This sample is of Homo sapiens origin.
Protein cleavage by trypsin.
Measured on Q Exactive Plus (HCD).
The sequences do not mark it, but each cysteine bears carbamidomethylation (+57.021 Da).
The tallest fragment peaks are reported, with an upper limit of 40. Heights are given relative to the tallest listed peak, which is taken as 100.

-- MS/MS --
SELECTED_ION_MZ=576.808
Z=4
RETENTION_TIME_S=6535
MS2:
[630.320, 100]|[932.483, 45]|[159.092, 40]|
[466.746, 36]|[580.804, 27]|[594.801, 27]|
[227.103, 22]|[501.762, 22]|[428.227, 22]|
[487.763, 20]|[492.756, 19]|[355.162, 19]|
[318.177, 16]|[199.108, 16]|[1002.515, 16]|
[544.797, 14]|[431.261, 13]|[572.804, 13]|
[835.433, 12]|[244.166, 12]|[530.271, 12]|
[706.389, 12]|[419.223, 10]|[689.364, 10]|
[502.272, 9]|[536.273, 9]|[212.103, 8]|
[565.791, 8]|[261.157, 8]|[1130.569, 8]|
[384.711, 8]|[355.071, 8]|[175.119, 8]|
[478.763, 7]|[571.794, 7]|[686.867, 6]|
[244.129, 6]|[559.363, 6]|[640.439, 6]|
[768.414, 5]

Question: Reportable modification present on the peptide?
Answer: The answer is no.

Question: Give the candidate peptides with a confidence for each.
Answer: RFLVHDSFWALPEQFLGNK, 99%

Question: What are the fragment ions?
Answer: 630.32 (b10++), 932.48 (y8), 159.09 (imm W), 466.75 (y8++), 594.80 (b9++), 227.10 (internal PE), 501.76 (b8++), 428.23 (b7++), 492.76 (b8-H2O++), 355.16 (internal PEQ), 318.18 (y3), 199.11 (internal PE-CO), 1002.52 (b8), 431.26 (y4), 835.43 (y7), 706.39 (y6), 419.22 (b7-H2O++), 689.36 (y6-NH3), 261.16 (y2), 384.71 (b6++), 686.87 (b11++), 244.13 (y2-NH3), 768.41 (b6)

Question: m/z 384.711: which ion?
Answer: Assignment for m/z 384.711: b6++, i.e. the first 6 residues (RFLVHD), charge 2+.

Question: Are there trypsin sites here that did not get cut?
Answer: Yes: after R1 (1 in all).

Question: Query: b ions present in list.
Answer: b6, b7, b8, b9, b10 and b11.

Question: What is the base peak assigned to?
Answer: The ion b10++ gives the peak at m/z 630.320; it corresponds to the first 10 residues (RFLVHDSFWA), charge 2+.